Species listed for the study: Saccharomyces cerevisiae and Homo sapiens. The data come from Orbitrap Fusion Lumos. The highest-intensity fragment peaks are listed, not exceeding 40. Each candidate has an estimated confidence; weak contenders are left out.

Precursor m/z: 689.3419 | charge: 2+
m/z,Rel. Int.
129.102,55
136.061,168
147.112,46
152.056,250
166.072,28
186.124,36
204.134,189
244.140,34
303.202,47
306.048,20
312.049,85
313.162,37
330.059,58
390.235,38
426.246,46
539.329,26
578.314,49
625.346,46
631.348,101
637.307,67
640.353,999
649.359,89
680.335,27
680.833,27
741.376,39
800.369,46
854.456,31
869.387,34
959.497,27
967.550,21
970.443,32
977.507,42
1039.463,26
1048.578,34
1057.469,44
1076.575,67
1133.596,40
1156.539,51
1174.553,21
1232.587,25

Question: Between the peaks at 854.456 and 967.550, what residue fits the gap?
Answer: Difference 113.094, in line with leucine or isoleucine (L/I) (residue mass 113.084).

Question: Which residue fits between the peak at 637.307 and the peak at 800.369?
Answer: The residue matching the gap of 163.062 is tyrosine (Y), residue mass 163.063.

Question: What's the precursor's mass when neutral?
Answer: The expression (m/z − 1.00728) × 2 evaluates to 1376.669 Da.

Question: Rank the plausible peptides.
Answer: RSS[+79.9663]IIYSTSVGK - high, 90%; RS[+79.9663]SIIYSTSVGK - very low, 10%

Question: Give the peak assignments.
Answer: 129.102: y1-H2O, 147.112: y1, 186.124: y2-H2O, 204.134: y2, 244.140: b2, 303.202: y3, 313.162: b3-H3PO4, 390.235: y4, 426.246: b4-H3PO4, 539.329: b5-H3PO4, 578.314: y6, 637.307: b5, 640.353: p-H3PO4^2, 680.335: p-H2O^2, 680.833: p-NH3^2, 741.376: y7, 800.369: b6, 854.456: y8, 869.387: b7-H2O, 967.550: y9, 970.443: b8-H2O, 977.507: b9-H3PO4, 1057.469: b9-H2O, 1076.575: b10-H3PO4, 1133.596: b11-H3PO4, 1156.539: b10-H2O, 1174.553: b10

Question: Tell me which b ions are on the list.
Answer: b2, b5, b6 and b10.